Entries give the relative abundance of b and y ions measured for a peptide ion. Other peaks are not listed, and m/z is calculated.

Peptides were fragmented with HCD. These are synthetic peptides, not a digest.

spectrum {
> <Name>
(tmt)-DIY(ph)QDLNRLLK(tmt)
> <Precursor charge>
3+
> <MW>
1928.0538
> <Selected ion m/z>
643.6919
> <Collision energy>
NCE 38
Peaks
345.1971: 18% [b1]
376.2757: 28% [y1]
379.7761: 6% [y4++]
436.7976: 10% [y5++]
458.2812: 10% [b2]
489.3598: 22% [y2]
493.3396: 100% [y6++]
550.8531: 3% [y7++]
602.4438: 17% [y3]
614.8824: 2% [y8++]
664.3159: 7% [b8++]
701.3109: 6% [b3]
720.8579: 3% [b9++]
736.3972: 4% [y9++]
777.4000: 4% [b10++]
792.9393: 11% [y10++]
829.3694: 3% [b4]
944.3964: 27% [b5]
1057.4805: 2% [b6]
}

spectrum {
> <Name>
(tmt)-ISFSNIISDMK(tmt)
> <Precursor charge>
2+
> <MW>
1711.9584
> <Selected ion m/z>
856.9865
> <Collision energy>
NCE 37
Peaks
343.2543: 77% [b1]
376.2757: 74% [y1]
430.2863: 33% [b2]
507.3162: 100% [y2]
577.3547: 16% [b3]
622.3431: 16% [y3]
664.3867: 18% [b4]
709.3752: 43% [y4]
778.4297: 58% [b5]
822.4592: 33% [y5]
891.5137: 42% [b6]
935.5433: 11% [y6]
1004.5978: 20% [b7]
1049.5863: 11% [y7]
1091.6299: 6% [b8]
1136.6183: 16% [y8]
1206.6567: 34% [b9]
1283.6866: 9% [y9]
1337.6973: 6% [b10]
1370.7188: 30% [y10]
}

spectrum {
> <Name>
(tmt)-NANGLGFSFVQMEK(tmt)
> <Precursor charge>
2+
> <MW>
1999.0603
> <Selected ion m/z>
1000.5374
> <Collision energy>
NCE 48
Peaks
344.2131: 100% [b1]
376.2757: 38% [y1]
415.2502: 42% [b2]
505.3183: 14% [y2]
529.2932: 55% [b3]
586.3146: 57% [b4]
636.3588: 8% [y3]
699.3987: 24% [b5]
756.4202: 31% [b6]
764.4174: 6% [y4]
863.4858: 6% [y5]
903.4886: 12% [b7]
990.5206: 11% [b8]
}

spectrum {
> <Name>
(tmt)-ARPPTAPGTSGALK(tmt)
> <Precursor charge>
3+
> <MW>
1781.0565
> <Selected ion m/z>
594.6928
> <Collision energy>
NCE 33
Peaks
229.1579: 3% [b2++]
245.1835: 6% [y2++]
280.7021: 2% [y3++]
301.2073: 6% [b1]
326.2106: 2% [b4++]
352.7289: 3% [y5++]
376.2757: 96% [y1]
376.7345: 27% [b5++]
403.2527: 4% [y6++]
412.2530: 43% [b6++]
457.3084: 22% [b2]
460.7794: 18% [b7++]
480.2898: 100% [y8++]
489.2901: 18% [b8++]
489.3598: 67% [y2]
515.8083: 11% [y9++]
539.8140: 47% [b9++]
560.3969: 30% [y3]
583.3300: 46% [b10++]
611.8407: 43% [b11++]
617.4184: 76% [y4]
647.3593: 56% [b12++]
663.3849: 22% [y12++]
703.9013: 25% [b13++]
704.4504: 50% [y5]
741.4355: 4% [y13++]
752.4617: 6% [b5]
805.4981: 23% [y6]
823.4988: 27% [b6]
862.5195: 19% [y7]
959.5723: 30% [y8]
977.5730: 4% [b8]
1030.6094: 6% [y9]
1078.6206: 3% [b9]
1222.6742: 3% [b11]
1293.7113: 5% [b12]
1325.7626: 2% [y12]
1406.7953: 2% [b13]
}

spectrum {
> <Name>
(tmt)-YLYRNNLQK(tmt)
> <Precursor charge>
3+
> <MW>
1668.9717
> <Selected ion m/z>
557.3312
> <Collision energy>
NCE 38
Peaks
376.2757: 94% [y1]
393.2336: 39% [b1]
413.2447: 27% [b4++]
470.2661: 12% [b5++]
501.3063: 6% [y6++]
504.3343: 100% [y2]
506.3176: 61% [b2]
527.2876: 18% [b6++]
582.8380: 18% [y7++]
583.8296: 12% [b7++]
617.4184: 30% [y3]
639.3800: 33% [y8++]
647.8589: 18% [b8++]
669.3809: 39% [b3]
731.4613: 15% [y4]
825.4821: 3% [b4]
845.5042: 18% [y5]
}

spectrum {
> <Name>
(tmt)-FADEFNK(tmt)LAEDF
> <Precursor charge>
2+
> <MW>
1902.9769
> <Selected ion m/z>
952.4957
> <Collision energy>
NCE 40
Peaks
166.0863: 3% [y1]
281.1132: 2% [y2]
377.2386: 50% [b1]
448.2757: 24% [b2]
563.3027: 100% [b3]
655.8609: 30% [b7++]
692.3453: 36% [b4]
712.4030: 15% [b8++]
747.9215: 7% [b9++]
812.4427: 7% [b10++]
839.4137: 19% [b5]
869.9562: 10% [b11++]
951.5349: 7% [y6]
953.4566: 29% [b6]
1065.5778: 7% [y7]
1212.6462: 3% [y8]
1341.6888: 5% [y9]
}